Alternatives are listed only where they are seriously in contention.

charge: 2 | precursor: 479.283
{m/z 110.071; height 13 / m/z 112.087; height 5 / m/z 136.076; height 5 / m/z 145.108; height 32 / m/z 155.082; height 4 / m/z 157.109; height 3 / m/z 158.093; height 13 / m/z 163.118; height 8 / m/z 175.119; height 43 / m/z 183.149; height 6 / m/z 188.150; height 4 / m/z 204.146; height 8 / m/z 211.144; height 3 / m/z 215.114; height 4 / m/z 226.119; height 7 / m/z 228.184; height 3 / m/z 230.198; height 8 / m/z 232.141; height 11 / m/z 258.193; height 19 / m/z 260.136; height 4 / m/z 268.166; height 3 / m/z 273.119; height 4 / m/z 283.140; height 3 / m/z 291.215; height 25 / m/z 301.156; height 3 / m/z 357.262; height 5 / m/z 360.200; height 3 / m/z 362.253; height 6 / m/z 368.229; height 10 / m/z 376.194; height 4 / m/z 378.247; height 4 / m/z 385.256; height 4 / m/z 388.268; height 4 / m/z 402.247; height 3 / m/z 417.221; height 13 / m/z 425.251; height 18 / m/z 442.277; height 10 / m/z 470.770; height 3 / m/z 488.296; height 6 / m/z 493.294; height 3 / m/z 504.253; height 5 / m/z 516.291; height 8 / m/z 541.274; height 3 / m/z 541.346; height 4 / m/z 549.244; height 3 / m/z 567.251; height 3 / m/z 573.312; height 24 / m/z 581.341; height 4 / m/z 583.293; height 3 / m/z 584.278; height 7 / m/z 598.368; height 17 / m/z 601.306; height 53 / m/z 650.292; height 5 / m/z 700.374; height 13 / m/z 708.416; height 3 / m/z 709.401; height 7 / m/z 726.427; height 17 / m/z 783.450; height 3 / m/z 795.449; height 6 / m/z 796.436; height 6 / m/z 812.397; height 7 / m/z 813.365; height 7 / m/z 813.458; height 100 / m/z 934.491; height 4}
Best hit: [iTRAQ4plex]-SQGVGPIR [secure]
Modifications: an iTRAQ 4-plex tag on the N-terminus
Theoretical neutral mass: 956.5525 Da
Cleavages seen: 6 of 7
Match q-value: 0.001
Protein's organism: Mus musculus
Order not shown by the fragments: P6-I7
Fragment ions: {"175.119": "y1", "385.256": "y3", "442.277": "y4", "541.346": "y5", "598.368": "y6", "726.427": "y7", "232.141": "b1", "360.200": "b2", "417.221": "b3", "516.291": "b4", "573.312": "b5", "783.450": "b7", "157.109": "y1-H2O", "158.093": "y1-NH3", "368.229": "y3-NH3", "425.251": "y4-NH3", "581.341": "y6-NH3", "709.401": "y7-NH3", "204.146": "a1", "488.296": "a4", "470.770": "parent-NH3²⁺", "268.166": "internal-GPI", "112.087": "imm(R-NH3)", "145.108": "whole tag"}

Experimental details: Species sampled: Mus musculus. Recorded for this sample: material: sperm; itraq mix: Cmtm4 knockout and wild type. The sample was digested using trypsin. Tandem mass spectra were obtained on Q Exactive.